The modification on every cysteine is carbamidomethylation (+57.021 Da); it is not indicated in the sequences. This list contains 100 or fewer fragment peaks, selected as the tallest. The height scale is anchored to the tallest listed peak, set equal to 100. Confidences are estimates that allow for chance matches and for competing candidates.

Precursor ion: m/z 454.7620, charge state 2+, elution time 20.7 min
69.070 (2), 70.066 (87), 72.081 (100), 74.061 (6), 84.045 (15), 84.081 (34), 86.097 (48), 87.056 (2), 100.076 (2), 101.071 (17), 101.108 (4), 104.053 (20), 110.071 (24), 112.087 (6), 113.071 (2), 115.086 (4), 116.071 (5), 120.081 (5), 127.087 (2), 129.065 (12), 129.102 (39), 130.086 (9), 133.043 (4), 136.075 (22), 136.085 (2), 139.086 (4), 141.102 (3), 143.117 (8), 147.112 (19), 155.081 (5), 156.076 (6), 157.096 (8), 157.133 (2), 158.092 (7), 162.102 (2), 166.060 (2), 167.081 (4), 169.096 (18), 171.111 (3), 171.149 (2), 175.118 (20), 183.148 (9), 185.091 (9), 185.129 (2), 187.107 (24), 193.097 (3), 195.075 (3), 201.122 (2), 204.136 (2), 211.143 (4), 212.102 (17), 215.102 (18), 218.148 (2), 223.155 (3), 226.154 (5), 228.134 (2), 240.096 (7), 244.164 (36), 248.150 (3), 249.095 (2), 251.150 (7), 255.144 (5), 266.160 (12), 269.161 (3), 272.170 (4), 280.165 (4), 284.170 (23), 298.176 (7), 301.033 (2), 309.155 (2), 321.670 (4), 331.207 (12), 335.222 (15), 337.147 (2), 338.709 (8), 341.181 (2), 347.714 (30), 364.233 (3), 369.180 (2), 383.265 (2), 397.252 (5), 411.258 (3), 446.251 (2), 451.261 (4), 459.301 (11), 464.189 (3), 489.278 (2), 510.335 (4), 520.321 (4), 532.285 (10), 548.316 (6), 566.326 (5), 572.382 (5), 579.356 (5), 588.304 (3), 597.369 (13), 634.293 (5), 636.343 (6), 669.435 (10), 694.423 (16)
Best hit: VDPSLLHK
Conf.: 99%
Modified residues: none
Theoretical neutral mass: 907.5127 Da
Precursor error: -3.6 ppm
Explained intensity: 58%
Cleavages seen: 6 of 7
From protein: Acetylglutamate kinase (argB, A0A0K2G6U8)
Position in protein: 166-173
Organism: Nitrospira moscoviensis
Observed mass: 907.509 Da
Fragment assignments: 72.08 immonium V, 70.07 immonium P, 86.10 immonium L/I, 129.10 y(1)-H2O, 84.08 immonium K-NH3, 347.71 y(6) 2+, 187.11 a(2), 110.07 immonium H, 284.17 y(2), 147.11 y(1), 215.10 b(2), 694.42 y(6), 597.37 y(5), 266.16 y(2)-H2O, 130.09 y(1)-NH3, 185.09 internal-PS, 338.71 y(6)-H2O 2+, 157.10 internal-PS-CO, 298.18 internal-PSL, 251.15 internal-LH, 548.32 internal-PSLLH, 579.36 y(5)-H2O, 397.25 y(3), 167.08 internal-PS-H2O, 101.11 immonium K, 280.17 internal-PSL-H2O, 510.34 y(4), 451.26 internal-SLLH, 411.26 internal-PSLL, 364.23 internal-LLH, 223.16 internal-LH-CO, 446.25 precursor-NH3 2+, 201.12 internal-SL

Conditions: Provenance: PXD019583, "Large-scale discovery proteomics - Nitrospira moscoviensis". Biological source: Nitrospira moscoviensis. The sample: run type: fraction series; strain: M-1; genome: NZ_CP011801.1; material: cells; medium: NOB mineral salts medium with nitrite; setting: membrane bioreactor, steady state; extract: soluble protein fraction, high pH reversed-phase fractionated; fraction: high pH fraction 3. Digestion of the proteins employed trypsin. Which instrument? Q Exactive.